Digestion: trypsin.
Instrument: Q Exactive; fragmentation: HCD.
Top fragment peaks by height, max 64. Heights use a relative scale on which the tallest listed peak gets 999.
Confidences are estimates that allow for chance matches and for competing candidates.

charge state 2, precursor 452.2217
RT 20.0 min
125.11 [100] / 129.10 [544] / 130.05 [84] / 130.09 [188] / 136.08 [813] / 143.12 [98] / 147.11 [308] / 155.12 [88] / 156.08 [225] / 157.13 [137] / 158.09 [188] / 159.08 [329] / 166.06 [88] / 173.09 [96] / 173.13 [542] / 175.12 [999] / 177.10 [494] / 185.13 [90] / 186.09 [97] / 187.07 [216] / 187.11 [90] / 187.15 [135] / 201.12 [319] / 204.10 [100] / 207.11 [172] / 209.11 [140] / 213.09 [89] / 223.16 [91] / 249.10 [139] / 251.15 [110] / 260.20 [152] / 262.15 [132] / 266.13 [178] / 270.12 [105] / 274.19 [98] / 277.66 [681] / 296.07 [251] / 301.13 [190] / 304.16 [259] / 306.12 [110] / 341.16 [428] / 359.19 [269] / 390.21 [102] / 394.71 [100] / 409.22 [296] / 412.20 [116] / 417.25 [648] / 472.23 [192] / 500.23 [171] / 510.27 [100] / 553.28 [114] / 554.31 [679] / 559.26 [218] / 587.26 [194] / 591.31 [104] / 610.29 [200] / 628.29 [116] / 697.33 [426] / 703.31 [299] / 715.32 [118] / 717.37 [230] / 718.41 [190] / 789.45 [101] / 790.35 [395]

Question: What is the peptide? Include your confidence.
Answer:
1) LSGSFAHQG [0.99]

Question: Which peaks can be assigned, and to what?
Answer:
a2: 173.13
y3: 341.16
y8: 790.35
b2: 201.12
y7: 703.31
y5: 559.26
y2-17: 187.07
y6-18: 628.29
y4: 412.20
y2: 204.10
y2-18: 186.09

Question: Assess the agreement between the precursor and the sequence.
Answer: Computed m/z 452.2196, giving +4.7 ppm error.

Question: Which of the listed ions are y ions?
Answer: y2, y3, y4, y5, y7 and y8.

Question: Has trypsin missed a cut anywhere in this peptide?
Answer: No missed sites.

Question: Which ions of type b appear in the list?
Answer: b2.